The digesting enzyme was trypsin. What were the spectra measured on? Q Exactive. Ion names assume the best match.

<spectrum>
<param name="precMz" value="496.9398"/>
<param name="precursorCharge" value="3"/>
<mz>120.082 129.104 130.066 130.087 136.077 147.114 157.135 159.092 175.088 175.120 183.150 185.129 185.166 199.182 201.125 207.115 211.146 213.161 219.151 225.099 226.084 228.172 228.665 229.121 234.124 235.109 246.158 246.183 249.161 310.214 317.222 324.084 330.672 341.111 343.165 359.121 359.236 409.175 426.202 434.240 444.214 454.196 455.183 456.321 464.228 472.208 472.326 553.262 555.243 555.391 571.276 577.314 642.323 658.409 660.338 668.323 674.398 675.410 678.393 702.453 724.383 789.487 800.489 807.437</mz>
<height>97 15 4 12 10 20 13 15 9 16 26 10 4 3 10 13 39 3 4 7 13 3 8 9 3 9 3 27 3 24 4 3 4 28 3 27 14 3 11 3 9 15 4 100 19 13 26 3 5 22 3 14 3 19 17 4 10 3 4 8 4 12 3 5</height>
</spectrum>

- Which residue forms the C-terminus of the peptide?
  K, that is, lysine.

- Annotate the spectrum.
  - 147.114: y1
- 246.183: y2
- 456.321: y4
- 228.665: y4++
- 555.391: y5
- 702.453: y6
- 789.487: y7
- 359.121: b3
- 472.208: b4
- 571.276: b5
- 129.104: y1-H2O
- 130.087: y1-NH3
- 228.172: y2-H2O
- 226.084: b2-H2O
- 341.111: b3-H2O
- 454.196: b4-H2O
- 455.183: b4-NH3
- 553.262: b5-H2O
- 444.214: a4
- 183.150: int(PL-CO)
- 185.166: int(LV-CO)
- 201.125: int(DL-CO)
- 207.115: int(SF-CO)
- 211.146: int(PL)
- 213.161: int(LV)
- 229.121: int(DL)
- 235.109: int(SF)
- 310.214: int(VPL)
- 343.165: int(NDL)
- 120.082: immonium F

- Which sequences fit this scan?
  ENDLVESFVPLVK
Confidence in the match: 99%

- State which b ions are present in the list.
  b3, b4 and b5.

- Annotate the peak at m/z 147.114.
  m/z 147.114 is assigned as y1, that is, the last residue (K), charge 1+.